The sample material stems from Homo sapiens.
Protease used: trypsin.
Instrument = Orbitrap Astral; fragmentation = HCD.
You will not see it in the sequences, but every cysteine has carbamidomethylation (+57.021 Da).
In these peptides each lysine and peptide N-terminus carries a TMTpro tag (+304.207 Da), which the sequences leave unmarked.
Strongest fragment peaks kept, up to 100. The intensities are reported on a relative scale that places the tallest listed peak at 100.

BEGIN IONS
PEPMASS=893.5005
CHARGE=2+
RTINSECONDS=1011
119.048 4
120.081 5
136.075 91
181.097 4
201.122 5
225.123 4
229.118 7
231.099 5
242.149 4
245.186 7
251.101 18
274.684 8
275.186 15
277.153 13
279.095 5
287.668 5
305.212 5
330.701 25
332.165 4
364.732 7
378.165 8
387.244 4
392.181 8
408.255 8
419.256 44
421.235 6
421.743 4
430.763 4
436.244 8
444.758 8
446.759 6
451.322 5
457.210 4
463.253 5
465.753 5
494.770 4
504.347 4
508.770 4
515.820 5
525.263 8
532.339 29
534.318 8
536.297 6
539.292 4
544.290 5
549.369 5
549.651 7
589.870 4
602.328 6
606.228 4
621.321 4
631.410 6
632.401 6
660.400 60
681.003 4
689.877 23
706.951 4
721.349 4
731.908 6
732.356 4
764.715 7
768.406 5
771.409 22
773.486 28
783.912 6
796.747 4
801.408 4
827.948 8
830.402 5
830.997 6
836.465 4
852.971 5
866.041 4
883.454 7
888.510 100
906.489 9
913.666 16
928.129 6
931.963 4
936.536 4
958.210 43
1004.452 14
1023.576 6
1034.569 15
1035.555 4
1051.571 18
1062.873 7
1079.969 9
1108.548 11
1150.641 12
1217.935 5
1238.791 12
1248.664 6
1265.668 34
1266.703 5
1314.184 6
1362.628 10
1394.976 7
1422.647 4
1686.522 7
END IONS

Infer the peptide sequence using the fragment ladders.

The precursor's neutral mass is 1784.986 Da, given m/z 893.5005 and charge 2+.

The b ions, taken from the N-terminus, build up from a proton (1.007):
b1 419.256: +418.249 = N with the terminal +304.21
b2 532.339: +113.083 = L/I
b3 660.400: +128.061 = Q
b4 773.486: +113.086 = L/I
b5 888.510: +115.024 = D
b6 1051.571: +163.061 = Y
b7 1150.641: +99.070 = V
b8 1265.668: +115.027 = D
Remainder from the last b ion to MH+ minus water: 502.32 = an unread stretch

Combined: NLQLDYVD<gap 502.32>. These steps give only the mass of each gap. L is written for L/I.

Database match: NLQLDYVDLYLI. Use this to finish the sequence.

502.32 Da is LYLI, whose residues add up to 502.316.
Calculated mass 1784.988 Da; observed 1784.986 Da.

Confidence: firm, 99%
Marked peaks:
b5+	888.510
imm Y	136.075
b3+	660.400
b1+	419.256
b8+	1265.668
b2+	532.339
b4+	773.486
internal DY-CO	251.101
b6+	1051.571
internal LY	277.153
b7+	1150.641
internal DYV	378.165
internal LDY	392.181
y2+	245.186
internal LD	229.118
a3+	632.401
a6+	1023.576
internal DY	279.095
tag ion	305.212
internal LD-CO	201.122
a2+	504.347
internal LQ	242.149